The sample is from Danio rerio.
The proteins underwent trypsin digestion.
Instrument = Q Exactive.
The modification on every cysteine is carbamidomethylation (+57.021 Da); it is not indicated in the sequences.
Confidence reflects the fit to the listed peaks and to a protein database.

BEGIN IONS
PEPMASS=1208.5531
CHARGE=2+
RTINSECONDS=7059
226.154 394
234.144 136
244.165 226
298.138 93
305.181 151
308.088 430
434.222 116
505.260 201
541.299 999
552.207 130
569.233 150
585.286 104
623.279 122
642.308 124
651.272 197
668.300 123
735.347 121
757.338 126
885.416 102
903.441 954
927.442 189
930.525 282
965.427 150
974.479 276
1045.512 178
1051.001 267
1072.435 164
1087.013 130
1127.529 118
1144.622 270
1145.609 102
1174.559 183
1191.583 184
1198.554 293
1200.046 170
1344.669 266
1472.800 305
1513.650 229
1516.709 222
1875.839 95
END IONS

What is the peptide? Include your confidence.
- DEAPKTEEGDGIEAAPATEAEASK (near certain, 99%)

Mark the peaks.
{"PK internal": 226.15, "y2": 234.14, "EAP internal": 298.14, "y3": 305.18, "y4": 434.22, "y5": 505.26, "PKTEE internal": 585.29, "b6": 642.31, "y7": 735.35, "b15²⁺": 757.34, "y9-H2O": 885.42, "y9": 903.44, "y10": 974.48, "y11": 1045.51, "y21²⁺": 1051.00, "b10": 1072.44, "y12": 1174.56, "prec-NH3²⁺": 1200.05, "y14": 1344.67, "b15": 1513.65, "y16": 1516.71, "y19": 1875.84}

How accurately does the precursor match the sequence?
Calculated m/z: 1208.5535; error: -0.4 ppm.

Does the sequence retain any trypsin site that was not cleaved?
After K5; 1 in total.

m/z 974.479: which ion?
It is y10 at m/z 974.479: the last 10 residues (APATEAEASK), charge 1+.